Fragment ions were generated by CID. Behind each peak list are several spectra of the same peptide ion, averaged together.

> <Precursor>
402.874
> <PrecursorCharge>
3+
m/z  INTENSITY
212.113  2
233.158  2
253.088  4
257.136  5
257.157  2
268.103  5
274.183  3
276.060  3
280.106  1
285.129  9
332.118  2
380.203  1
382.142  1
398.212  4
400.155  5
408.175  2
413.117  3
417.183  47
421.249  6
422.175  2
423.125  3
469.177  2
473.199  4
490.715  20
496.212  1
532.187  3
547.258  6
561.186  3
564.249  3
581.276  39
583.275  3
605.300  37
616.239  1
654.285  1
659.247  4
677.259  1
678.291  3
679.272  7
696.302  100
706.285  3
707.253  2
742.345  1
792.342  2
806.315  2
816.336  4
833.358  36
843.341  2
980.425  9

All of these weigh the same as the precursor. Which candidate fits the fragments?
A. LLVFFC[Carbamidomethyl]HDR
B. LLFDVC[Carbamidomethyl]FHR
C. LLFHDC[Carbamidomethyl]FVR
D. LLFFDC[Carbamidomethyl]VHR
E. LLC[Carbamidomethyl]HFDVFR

C - LLFHDC[Carbamidomethyl]FVR. How many b and y ions does each candidate match? 3 for A, 5 for B, 9 for C, 5 for D and 4 for E.

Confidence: secure, 99%
Peak annotations: 253.088 int HD, 257.136 int FH-CO, 257.157 y2-NH3, 274.183 y2, 276.060 int DC[Carbamidomethyl], 285.129 int FH, 398.212 int LFH, 400.155 int FHD, 408.175 y6-H2O^2, 413.117 int HDC[Carbamidomethyl], 417.183 y6^2, 421.249 y3, 423.125 int DC[Carbamidomethyl]F, 490.715 y7^2, 547.258 y8^2, 564.249 y4-NH3, 581.276 y4, 678.291 y5-H2O, 679.272 y5-NH3, 696.302 y5, 816.336 y6-NH3, 833.358 y6, 980.425 y7